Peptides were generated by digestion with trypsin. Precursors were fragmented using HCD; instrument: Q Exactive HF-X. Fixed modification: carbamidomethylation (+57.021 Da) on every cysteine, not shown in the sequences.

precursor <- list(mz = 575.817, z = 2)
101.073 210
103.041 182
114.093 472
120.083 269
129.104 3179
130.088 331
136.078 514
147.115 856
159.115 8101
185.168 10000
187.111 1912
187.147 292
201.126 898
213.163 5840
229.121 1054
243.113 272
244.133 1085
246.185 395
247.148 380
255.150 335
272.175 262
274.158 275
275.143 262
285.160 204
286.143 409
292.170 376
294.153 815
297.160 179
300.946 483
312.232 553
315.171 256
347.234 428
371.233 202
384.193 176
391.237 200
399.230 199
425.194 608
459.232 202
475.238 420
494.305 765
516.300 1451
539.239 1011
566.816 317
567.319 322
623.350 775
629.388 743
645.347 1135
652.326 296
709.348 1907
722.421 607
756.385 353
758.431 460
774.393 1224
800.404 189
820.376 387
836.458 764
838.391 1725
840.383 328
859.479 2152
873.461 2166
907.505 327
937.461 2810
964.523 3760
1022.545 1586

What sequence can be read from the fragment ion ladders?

The neutral mass of the precursor (m/z 575.817, 2+) is 1149.619 Da.

With water plus a proton (19.018) as the starting point, the y ladder from the C-terminus reads:
y1 147.115: +128.097 = K
y2 246.185: +99.070 = V
y3 347.234: +101.049 = T
y4 494.305: +147.071 = F
y5 623.350: +129.045 = E
y6 722.421: +99.071 = V
y7 836.458: +114.037 = N
y8 907.505: +71.047 = A
y9 964.523: +57.018 = G
The gap from the last y ion to the whole peptide (MH+) is 186.10, which corresponds to a gap (could be S + V, in either order)

In the b series, reading runs from the N-terminus and begins at a proton (1.007):
b2 187.111: +186.104 = a gap (could be S + V, in either order)
b3 244.133: +57.022 = G
b4 315.171: +71.038 = A

What the steps support is [186.104 Da]GANVEFTVK; they leave the rest open.

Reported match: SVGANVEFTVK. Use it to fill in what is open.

186.104 Da is SV, whose residues add up to 186.100.
The peptide's calculated mass is 1149.603 Da.

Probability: 99%
Assigned peaks: 120.083 (immonium F) | 129.104 (y1-H2O) | 130.088 (y1-NH3) | 147.115 (y1) | 159.115 (a2) | 187.111 (b2) | 243.113 (internal-GAN) | 244.133 (b3) | 246.185 (y2) | 285.160 (internal-ANV) | 297.160 (b4-H2O) | 315.171 (b4) | 347.234 (y3) | 494.305 (y4) | 566.816 (precursor-H2O^2+) | 567.319 (precursor-H2O^2+ isotope) | 623.350 (y5) | 722.421 (y6) | 836.458 (y7) | 907.505 (y8) | 964.523 (y9)